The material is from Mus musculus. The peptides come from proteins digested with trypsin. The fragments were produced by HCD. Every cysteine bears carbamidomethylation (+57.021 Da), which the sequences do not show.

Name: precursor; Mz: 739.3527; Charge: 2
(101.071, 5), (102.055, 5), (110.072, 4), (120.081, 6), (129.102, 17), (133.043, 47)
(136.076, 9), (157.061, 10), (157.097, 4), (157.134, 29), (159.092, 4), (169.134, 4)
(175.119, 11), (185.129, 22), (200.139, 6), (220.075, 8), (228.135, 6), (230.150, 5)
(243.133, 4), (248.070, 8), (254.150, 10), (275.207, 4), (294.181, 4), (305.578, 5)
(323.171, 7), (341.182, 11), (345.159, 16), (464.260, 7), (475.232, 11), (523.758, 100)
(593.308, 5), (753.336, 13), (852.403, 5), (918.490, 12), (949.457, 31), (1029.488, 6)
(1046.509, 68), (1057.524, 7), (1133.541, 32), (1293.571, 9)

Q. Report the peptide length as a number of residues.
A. A total of 13 residues.

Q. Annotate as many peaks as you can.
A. 102.055 [Imm-E]; 120.081 [Imm-F]; 133.043 [Imm-C(cam)]; 157.134 [a2]; 175.119 [y1]; 185.129 [b2]; 220.075 [internal CS-CO]; 248.070 [internal CS]; 294.181 [internal PPV]; 345.159 [b3]; 464.260 [y4]; 475.232 [y8 2+]; 523.758 [y9 2+]; 593.308 [y5]; 753.336 [y6]; 852.403 [y7]; 949.457 [y8]; 1029.488 [y9-NH3]; 1046.509 [y9]; 1133.541 [y10]; 1293.571 [y11]

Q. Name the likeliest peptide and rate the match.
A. ALCSPPVCEAFAR
Reliability: 99%

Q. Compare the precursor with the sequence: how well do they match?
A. A theoretical m/z of 739.3500 puts the error at +3.7 ppm.

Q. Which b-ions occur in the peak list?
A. b2 and b3.

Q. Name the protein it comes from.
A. Carbohydrate sulfotransferase 5 (Chst5, Q9QUP4), residues 128 to 140.